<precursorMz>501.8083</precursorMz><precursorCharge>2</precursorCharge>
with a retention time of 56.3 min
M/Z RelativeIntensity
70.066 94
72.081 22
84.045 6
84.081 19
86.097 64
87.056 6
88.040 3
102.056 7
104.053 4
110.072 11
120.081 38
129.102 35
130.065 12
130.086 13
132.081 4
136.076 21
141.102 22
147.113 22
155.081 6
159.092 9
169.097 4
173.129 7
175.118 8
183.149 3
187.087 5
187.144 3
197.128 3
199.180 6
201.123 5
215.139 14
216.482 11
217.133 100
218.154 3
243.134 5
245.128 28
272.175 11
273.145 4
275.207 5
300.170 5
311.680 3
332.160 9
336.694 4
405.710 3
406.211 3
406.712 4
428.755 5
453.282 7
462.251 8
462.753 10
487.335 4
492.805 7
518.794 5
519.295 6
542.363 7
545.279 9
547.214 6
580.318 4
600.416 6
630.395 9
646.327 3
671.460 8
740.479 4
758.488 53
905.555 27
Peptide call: PFSALRIAK (0.99)
Theoretical neutral mass: 1001.6022 Da
Cleavages seen: 7 of 8
From protein: A-kinase anchoring protein 17A (Akap17a, A0AAA9WW07)
Residues: 65-73
Species: Mus musculus
Observed mass: 1001.602 Da
Specificity: one end was not made by the enzyme
Order not shown by the fragments: I7-A8
Matched peaks:
147.11,y1
487.34,y4
600.42,y5
671.46,y6
758.49,y7
905.56,y8
453.28,y8++
245.13,b2
332.16,b3
336.69,b6++
428.76,b8++
129.10,y1-H2O
130.09,y1-NH3
201.12,y2-NH3
740.48,y7-H2O
217.13,a2
492.81,p-H2O++
70.07,P immonium
84.08,K-NH3 immonium
86.10,L/I immonium
120.08,F immonium

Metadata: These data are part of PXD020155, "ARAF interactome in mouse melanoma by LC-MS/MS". Sample from Mus musculus. Recorded for this sample: strain: NRAS-mutated mouse melanoma cells; material: cultured melanoma cells; medium: HAM F-12 with 10% fetal bovine serum; extract: anti-ARAF immunoprecipitation, on-bead tryptic digest. Proteins were cut into peptides with trypsin. Fragmentation by HCD; spectra measured on Q Exactive HF-X.